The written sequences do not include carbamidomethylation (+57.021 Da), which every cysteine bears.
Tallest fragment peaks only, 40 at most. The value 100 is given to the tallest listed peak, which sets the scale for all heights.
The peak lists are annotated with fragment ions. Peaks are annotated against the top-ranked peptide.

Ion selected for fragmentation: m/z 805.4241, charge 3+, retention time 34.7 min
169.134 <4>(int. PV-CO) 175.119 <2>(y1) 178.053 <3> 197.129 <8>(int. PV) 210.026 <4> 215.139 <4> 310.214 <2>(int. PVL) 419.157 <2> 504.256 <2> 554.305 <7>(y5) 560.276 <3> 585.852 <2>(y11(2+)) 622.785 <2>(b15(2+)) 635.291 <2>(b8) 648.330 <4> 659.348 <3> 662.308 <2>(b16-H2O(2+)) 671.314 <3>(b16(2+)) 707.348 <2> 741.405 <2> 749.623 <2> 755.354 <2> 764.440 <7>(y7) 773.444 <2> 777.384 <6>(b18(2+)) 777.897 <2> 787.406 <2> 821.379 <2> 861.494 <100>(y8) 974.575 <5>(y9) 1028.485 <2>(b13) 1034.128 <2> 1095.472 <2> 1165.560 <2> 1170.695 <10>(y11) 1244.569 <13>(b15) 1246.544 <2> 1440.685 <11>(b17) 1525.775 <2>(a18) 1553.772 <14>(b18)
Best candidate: GPSAAGGHPGPAASEPVLPPLPGPQR
Reliability: fairly confident
Mods: none
Elemental formula: C107H168N32O32
Calculated monoisotopic mass: 2413.2502 Da
Mass error: +0.1 ppm
Backbone bonds with an ion: 9 of 25
Observed mass: 2413.250 Da
Residues whose order the peaks leave open: G1-H8, P9-A13, S14-E15, P20-L21, P22-Q25

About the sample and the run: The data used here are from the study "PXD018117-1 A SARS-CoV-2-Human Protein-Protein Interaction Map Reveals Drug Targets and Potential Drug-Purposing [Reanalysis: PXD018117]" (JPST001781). Proteins were proteolysed with trypsin. The instrument used was Q Exactive Plus.